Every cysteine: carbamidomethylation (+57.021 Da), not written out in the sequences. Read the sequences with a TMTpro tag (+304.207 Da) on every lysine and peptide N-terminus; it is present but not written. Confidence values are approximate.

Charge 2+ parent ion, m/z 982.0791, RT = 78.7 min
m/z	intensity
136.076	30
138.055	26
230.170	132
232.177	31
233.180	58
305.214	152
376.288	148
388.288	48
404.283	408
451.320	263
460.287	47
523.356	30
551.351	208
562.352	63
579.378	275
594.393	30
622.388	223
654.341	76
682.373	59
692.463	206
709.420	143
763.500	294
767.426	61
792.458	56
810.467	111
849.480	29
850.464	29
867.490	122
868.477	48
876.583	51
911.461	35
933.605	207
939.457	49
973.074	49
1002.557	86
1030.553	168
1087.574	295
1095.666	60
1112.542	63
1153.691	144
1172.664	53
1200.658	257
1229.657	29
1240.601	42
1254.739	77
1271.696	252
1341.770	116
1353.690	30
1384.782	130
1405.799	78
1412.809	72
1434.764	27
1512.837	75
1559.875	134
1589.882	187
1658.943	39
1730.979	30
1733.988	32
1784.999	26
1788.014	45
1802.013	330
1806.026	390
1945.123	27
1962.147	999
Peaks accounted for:
ion	m/z
y1 +K	451.32
y2 +Q	579.38
y3 +I	692.46
y4 +A	763.50
y5 +I	876.58
y6 +G	933.61
y8 +GY	1153.69
y9 +T	1254.74
y10 +S	1341.77
y11 +A	1412.81
y12 +F	1559.88
b1 +V	404.28
b2 +F	551.35
b3 +A	622.39
b4 +S	709.42
b5 +T	810.47
b6 +G	867.49
b7 +Y	1030.55
b8 +G	1087.57
b9 +I	1200.66
b10 +A	1271.70
b11 +I	1384.78
b12 +Q	1512.84
y2-NH3	562.35
b5-H2O	792.46
b6-H2O	849.48
a1	376.29
a2	523.36
a3	594.39
a7	1002.56
a9	1172.66
precursor-H2O++	973.07
imm(Y)	136.08
cleaved tag	305.21
ID: VFASTGYGIAIQK
Match confidence: 99%
Formula: C79[13C]14H149N17[15N]4O24
Theoretical neutral mass: 1962.1435 Da
Precursor error: +0.1 ppm
Share of listed intensity explained: 61%
Bonds covered: 12 of 12
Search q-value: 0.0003
Protein's organism: Rattus norvegicus
Residues the ladder does not order: none

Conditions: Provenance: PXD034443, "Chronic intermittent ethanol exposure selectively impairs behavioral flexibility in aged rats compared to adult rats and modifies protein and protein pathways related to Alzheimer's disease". Sampled organism(s): Rattus norvegicus. The sample: material: hippocampus; time: young adult (8 weeks old at start); tmt mix: ethanol gavage and water gavage rats; fraction: 20. Digestion enzyme: trypsin. For these measurements the instrument was Q Exactive HF.